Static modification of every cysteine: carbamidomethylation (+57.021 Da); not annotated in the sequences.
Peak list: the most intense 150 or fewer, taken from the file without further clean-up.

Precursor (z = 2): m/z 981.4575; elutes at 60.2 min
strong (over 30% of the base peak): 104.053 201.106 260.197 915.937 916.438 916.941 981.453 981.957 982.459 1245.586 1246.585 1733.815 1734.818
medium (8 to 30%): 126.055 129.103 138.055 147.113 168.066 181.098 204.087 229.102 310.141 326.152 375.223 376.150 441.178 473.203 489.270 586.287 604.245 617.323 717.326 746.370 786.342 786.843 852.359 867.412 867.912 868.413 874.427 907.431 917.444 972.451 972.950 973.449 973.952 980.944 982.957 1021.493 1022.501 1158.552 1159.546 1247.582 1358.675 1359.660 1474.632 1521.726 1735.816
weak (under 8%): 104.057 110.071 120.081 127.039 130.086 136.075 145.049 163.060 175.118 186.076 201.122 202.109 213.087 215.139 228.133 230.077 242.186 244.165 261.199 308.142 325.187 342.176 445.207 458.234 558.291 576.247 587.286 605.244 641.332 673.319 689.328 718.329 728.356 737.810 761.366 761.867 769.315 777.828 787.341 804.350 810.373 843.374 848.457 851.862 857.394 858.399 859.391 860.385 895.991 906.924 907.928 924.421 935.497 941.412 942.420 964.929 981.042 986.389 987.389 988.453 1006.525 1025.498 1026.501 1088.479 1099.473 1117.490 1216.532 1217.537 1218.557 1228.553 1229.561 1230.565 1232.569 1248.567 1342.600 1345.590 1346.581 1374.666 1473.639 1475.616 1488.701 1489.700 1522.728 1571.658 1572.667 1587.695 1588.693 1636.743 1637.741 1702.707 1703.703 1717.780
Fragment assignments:
- imm. M, 104.053
- imm. H, 110.071
- imm. F, 120.081
- y1-H2O+, 129.103
- y1-NH3+, 130.086
- imm. Y, 136.075
- y1+, 147.113
- a2+, 201.106
- int. IS, 201.122
- a2+ iso1, 202.109
- int. PD, 213.087
- b2+, 229.102
- int. ND, 230.077
- y2-H2O+, 242.186
- y2+, 260.197
- y2+ iso1, 261.199
- b3-H2O+, 308.142
- int. PPD, 310.141
- b3+, 326.152
- y3+, 375.223
- int. PDY, 376.150
- b4+, 441.178
- int. PPDY, 473.203
- y4+, 489.270
- a5+, 576.247
- int. PPDYI, 586.287
- int. PPDYI iso1, 587.286
- b5+, 604.245
- b5+ iso1, 605.244
- y5+, 617.323
- int. PPDYIS, 673.319
- a6+, 689.328
- b6+, 717.326
- b6+ iso1, 718.329
- y6-H2O+, 728.356
- y6+, 746.370
- y12++, 761.366
- y12++ iso1, 761.867
- b7-H2O+, 786.342
- b7-H2O+ iso1, 787.341
- b7+, 804.350
- y13-NH3++, 810.373
- b14++, 851.862
- y7-NH3+, 857.394
- y7-NH3+ iso1, 858.399
- y14++, 867.412
- y14++ iso1, 867.912
- y14++ iso2, 868.413
- y7+, 874.427
- y15-H2O++, 906.924
- y15-NH3++, 907.431
- y15-NH3++ iso1, 907.928
- y15++, 915.937
- y15++ iso1, 916.438
- y15++ iso2, 916.941
- y15++ iso3, 917.444
- b8+, 941.412
- b8+ iso1, 942.420
- p-H2O++, 972.451
- p-NH3++, 972.950
- p-NH3++ iso1, 973.449
- p-NH3++ iso2, 973.952
- p++, 981.453
- p++ iso1, 981.957
- p++ iso2, 982.459
- p++ iso3, 982.957
- y8+, 1021.493
- y8+ iso1, 1022.501
- b9+, 1088.479
- y9+, 1158.552
- y9+ iso1, 1159.546
- b10+, 1216.532
- b10+ iso1, 1217.537
- y10-NH3+, 1228.553
- y10-NH3+ iso1, 1229.561
- y10-NH3+ iso2, 1230.565
- y10+, 1245.586
- y10+ iso1, 1246.585
- y10+ iso2, 1247.582
- b11+, 1345.590
- y11+, 1358.675
- b12+, 1473.639
- y12+, 1521.726
- y12+ iso1, 1522.728
- b13+, 1587.695
- y13+, 1636.743
- y13+ iso1, 1637.741
- b14+, 1702.707
- b14+ iso1, 1703.703
- y14+, 1733.815
- y14+ iso1, 1734.818
- y14+ iso2, 1735.816
Sequences that fit:
  MPPDYISHFQEQNDLK 0.99
Modified residues: none; Formula: C87H128N22O28S; Theoretical neutral mass: 1960.8989 Da; Precursor mass error: +0.8 ppm; Precursor neutral mass: 1960.900 Da; Order not fixed by the main ion series: none

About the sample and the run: The sample was prepared from Homo sapiens. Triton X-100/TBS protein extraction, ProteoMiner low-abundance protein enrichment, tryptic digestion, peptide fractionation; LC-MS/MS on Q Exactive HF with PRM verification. The sample: material: bladder tissue; method: LC-MS/MS, Q Exactive HF. Protease used: trypsin. Acquired with HCD fragmentation.